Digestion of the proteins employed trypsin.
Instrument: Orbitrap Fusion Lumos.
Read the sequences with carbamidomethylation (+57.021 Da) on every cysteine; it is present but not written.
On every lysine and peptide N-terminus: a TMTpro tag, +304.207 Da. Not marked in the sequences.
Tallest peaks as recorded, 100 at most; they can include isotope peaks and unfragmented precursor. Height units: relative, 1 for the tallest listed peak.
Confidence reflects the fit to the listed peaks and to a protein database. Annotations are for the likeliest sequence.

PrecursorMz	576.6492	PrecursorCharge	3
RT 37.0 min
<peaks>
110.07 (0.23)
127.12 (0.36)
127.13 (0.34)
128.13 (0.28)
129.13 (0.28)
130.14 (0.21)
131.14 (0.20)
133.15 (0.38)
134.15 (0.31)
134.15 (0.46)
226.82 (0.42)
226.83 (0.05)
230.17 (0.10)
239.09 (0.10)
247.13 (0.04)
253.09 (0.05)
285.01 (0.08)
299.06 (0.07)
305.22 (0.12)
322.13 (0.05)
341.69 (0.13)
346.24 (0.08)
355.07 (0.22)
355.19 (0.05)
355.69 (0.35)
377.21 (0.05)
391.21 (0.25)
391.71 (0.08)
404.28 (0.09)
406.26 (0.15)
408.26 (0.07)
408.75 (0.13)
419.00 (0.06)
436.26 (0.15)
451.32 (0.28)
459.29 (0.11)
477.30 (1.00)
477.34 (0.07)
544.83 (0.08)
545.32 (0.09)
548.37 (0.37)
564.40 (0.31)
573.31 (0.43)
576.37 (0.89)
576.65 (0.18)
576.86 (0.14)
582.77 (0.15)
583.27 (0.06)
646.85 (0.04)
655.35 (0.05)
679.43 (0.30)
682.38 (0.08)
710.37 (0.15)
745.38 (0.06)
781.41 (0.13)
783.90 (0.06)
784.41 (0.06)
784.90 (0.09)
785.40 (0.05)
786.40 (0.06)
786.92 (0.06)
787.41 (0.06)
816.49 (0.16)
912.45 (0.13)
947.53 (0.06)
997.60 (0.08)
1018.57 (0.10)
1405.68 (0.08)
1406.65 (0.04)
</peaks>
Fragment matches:
- 451.32: y1 +K
- 564.40: y2 +L
- 679.43: y3 +D
- 816.49: y4 +H
- 408.75: y4(2+)
- 947.53: y5 +M
- 1018.57: y6 +A
- 646.85: y8(2+) +HH
- 436.26: b1 +M
- 573.31: b2 +H
- 710.37: b3 +H
- 355.69: b3(2+)
- 781.41: b4 +A
- 391.21: b4(2+)
- 912.45: b5 +M
- 582.77: b7(2+) +HD
- 408.26: a1
- 545.32: a2
- 682.38: a3
- 576.65: precursor(3+)
- 253.09: int. HD
- 110.07: immonium H
- 305.22: cleaved tag
- 127.12: reporter
- 127.13: reporter
- 128.13: reporter
- 129.13: reporter
- 130.14: reporter
- 131.14: reporter
- 133.15: reporter
- 134.15: reporter
- 134.15: reporter
- 391.71: b4(2+) iso1
- 583.27: b7(2+) iso1
Assignment: MHHAMHDLK
Confidence: secure, 99%
Chemical formula: C63[13C]14H124N18[15N]4O18S2; Calculated mass: 1726.9256 Da; Neutral mass: 1726.926 Da; Residues whose order the peaks leave open: none